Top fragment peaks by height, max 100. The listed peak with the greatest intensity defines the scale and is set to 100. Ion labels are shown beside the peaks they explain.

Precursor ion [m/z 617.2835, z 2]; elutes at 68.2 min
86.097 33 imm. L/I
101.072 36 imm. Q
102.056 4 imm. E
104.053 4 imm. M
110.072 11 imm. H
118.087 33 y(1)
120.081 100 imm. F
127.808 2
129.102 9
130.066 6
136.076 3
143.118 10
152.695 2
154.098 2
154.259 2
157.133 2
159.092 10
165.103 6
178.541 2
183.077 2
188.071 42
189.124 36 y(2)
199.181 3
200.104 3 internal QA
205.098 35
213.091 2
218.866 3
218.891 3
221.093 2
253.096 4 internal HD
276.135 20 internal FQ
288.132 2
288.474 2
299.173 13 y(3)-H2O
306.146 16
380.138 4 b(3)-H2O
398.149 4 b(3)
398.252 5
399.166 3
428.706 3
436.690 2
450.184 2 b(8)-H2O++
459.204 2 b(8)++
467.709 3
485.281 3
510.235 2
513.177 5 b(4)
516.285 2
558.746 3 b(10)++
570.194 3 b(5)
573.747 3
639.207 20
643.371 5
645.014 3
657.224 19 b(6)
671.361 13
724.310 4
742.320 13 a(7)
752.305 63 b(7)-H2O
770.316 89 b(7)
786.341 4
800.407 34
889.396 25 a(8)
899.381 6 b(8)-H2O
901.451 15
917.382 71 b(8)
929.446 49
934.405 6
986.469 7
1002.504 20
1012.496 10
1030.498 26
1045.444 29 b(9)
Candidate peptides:
1. MEHDGSLFQAV (almost certain, 99%)
Chemical formula: C53H80N14O18S; Calculated mass: 1232.5496 Da; Precursor error: +2.3 ppm; Bond coverage: 8 of 10; Measured neutral mass: 1232.552 Da; Order not fixed by the main ion series: M1-H3

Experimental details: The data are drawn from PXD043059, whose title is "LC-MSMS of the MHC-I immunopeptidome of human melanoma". The sample under study is from Homo sapiens. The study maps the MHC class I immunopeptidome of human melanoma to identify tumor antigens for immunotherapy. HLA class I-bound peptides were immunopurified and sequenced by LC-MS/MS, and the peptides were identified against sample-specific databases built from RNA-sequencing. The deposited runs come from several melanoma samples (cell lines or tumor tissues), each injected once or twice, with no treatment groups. Tissue or cell lysis in CHAPS buffer, MHC I immunoprecipitation with W6/32 antibody beads, acid elution, C18 stage-tip peptide isolation; nanoLC-MS/MS on Orbitrap (Q Exactive HF / HF-X), positive mode, data-dependent acquisition. Sample details: extract: MHC class I immunoprecipitated peptides. No protease was added before measurement.